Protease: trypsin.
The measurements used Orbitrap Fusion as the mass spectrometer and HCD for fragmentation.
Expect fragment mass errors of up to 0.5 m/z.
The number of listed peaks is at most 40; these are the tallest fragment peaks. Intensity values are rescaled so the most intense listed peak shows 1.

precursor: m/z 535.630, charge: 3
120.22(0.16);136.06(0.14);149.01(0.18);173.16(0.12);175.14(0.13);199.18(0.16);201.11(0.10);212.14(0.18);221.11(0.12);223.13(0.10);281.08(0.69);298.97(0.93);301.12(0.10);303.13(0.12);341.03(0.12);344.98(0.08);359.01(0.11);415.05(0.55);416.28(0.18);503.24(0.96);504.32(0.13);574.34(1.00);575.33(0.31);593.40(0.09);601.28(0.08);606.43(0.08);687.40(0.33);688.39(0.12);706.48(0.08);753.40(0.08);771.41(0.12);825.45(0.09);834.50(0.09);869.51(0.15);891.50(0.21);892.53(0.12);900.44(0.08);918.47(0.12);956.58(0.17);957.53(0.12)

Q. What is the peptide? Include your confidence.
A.
  ASAVQGSIGFLASLQR [0.99]

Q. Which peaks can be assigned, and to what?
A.
- 120.22: immonium F
- 175.14: y1
- 212.14: b3-H2O
- 301.12: b7(2+) or a4
- 303.13: y2
- 416.28: y3
- 503.24: y4
- 504.32: y4 13C
- 574.34: y5
- 575.33: y5 13C
- 601.28: b7
- 687.40: y6
- 753.40: b9-H2O
- 771.41: b9
- 834.50: y7
- 891.50: y8
- 892.53: y8 13C
- 900.44: b10-H2O
- 918.47: b10

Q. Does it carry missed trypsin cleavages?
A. No missed sites.